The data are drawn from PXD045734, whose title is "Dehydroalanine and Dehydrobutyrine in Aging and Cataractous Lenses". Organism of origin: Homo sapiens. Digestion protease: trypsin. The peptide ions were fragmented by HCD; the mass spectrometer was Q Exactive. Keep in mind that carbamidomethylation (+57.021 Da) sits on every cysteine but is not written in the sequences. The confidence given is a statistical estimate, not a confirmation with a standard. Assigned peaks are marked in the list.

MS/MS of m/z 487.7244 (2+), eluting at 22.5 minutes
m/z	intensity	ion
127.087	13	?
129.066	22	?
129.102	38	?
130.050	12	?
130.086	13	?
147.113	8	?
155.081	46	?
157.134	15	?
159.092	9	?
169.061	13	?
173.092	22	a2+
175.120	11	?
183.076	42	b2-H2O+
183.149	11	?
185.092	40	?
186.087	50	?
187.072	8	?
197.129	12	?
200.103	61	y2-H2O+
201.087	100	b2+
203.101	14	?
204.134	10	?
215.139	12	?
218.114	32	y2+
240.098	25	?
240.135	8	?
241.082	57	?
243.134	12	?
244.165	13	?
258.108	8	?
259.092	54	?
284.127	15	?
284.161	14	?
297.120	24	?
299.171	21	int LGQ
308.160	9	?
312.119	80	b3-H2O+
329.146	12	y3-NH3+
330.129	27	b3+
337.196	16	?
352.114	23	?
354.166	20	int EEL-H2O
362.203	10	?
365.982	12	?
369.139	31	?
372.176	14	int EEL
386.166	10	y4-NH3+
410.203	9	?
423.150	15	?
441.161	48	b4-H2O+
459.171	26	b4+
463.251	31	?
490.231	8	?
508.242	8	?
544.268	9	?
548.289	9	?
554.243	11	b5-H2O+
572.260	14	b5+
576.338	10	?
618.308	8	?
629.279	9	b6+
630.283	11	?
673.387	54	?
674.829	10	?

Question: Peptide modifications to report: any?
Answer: None to report.

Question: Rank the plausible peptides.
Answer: {"EAEELGQQA": "99%"}

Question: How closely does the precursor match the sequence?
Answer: Theory gives m/z 487.7249; the error is then -1.0 ppm.

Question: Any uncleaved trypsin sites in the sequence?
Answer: There are none.

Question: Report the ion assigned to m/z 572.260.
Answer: What appears at m/z 572.260 is b5+, namely the first 5 residues (EAEEL), charge 1+.